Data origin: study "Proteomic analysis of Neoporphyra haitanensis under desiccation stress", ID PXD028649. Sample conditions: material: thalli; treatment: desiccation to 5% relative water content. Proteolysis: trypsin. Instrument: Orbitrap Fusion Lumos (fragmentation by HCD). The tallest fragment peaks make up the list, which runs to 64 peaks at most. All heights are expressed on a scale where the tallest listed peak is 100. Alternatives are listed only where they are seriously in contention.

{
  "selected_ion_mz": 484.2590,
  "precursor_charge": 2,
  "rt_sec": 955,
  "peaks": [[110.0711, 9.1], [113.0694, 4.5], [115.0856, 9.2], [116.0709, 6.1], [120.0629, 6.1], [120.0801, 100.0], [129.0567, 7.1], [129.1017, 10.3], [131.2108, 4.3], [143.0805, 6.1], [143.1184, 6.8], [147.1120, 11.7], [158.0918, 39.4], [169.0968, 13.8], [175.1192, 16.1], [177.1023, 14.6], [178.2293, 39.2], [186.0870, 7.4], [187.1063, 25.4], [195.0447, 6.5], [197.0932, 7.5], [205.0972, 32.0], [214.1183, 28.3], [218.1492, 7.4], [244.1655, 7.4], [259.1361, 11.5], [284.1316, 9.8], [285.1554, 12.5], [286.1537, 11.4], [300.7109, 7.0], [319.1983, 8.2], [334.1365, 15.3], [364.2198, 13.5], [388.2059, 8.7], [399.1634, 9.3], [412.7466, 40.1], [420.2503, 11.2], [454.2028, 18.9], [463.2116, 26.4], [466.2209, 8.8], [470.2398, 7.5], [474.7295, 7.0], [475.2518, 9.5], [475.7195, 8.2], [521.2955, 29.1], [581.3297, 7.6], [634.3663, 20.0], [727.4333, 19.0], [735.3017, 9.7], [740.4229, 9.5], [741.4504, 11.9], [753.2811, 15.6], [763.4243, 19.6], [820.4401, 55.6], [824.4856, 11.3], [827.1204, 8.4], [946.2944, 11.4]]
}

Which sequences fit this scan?
FGEITTTAK [confident]

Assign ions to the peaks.
120.0801 [immonium F]; 129.1017 [y1-H2O]; 147.1120 [y1]; 177.1023 [a2]; 205.0972 [b2]; 218.1492 [y2]; 319.1983 [y3]; 334.1365 [b3]; 420.2503 [y4]; 475.2518 [parent-H2O(2+)]; 521.2955 [y5]; 634.3663 [y6]; 763.4243 [y7]; 820.4401 [y8]

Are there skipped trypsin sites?
No.